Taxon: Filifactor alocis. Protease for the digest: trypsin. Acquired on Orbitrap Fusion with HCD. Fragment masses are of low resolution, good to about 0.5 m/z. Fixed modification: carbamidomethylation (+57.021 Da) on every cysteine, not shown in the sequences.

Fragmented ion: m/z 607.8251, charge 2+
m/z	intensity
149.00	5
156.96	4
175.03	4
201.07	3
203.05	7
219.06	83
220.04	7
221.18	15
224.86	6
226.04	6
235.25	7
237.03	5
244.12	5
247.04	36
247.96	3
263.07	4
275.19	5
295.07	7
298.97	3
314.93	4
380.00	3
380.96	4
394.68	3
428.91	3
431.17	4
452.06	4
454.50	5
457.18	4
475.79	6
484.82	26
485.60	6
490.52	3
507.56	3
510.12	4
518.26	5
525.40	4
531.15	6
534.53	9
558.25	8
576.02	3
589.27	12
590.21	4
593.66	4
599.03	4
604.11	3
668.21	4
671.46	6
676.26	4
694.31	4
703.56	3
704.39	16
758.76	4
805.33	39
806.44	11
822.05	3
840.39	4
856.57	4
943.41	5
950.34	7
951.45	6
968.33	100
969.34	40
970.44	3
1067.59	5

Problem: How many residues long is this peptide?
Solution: The peptide is 11 residues long.

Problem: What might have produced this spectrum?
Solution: FVYTDASGVKK
Confidence in the match: 99%
Competing matches: none

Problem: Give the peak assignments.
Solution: a2 (219.06) | b2 (247.04) | y2 (275.19) | y6^2 (295.07) | y4 (431.17) | y9^2 (484.82) | y5 (518.26) | y10^2 or b10^2 (534.53) | y6 (589.27) | y6 isotope (590.21) | y7 (704.39) | y8 (805.33) | y8 isotope (806.44) | y9-H2O (950.34) | y9 (968.33) | y9 isotope (969.34)

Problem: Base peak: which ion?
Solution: Ion y9 is the peak at m/z 968.33: the last 9 residues (YTDASGVKK), charge 1+.

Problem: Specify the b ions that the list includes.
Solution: b2.

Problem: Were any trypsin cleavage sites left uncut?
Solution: 1 missed, following K10.

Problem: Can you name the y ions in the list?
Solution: y2, y4, y5, y6, y7, y8 and y9.